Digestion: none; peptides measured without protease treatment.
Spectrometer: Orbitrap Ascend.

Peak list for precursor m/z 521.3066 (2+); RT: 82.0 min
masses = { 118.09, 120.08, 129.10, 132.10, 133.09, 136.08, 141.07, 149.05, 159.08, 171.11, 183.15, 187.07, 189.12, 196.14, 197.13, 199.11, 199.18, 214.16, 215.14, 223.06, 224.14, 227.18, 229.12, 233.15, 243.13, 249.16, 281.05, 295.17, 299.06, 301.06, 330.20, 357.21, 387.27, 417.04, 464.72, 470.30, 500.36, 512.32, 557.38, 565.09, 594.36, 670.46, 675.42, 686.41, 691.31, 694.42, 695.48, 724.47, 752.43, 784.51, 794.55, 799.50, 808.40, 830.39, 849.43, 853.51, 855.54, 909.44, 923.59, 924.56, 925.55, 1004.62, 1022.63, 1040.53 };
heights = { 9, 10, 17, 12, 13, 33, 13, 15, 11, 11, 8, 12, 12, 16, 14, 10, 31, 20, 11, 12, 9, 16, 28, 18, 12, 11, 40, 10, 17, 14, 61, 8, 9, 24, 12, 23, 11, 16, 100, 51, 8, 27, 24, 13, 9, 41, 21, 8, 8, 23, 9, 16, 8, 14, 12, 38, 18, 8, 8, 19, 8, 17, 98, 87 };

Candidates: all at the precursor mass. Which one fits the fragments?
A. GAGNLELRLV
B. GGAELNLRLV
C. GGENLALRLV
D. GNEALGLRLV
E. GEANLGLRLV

Pick E, GEANLGLRLV. Matching the b and y ions to the spectrum gives 3 for A, 3 for B, 3 for C, 5 for D and 8 for E.

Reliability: 99%
Interpreted peaks: 118.09 y1, 159.08 a2, 187.07 b2, 387.27 y3, 500.36 y4, 557.38 y5, 670.46 y6, 784.51 y7, 855.54 y8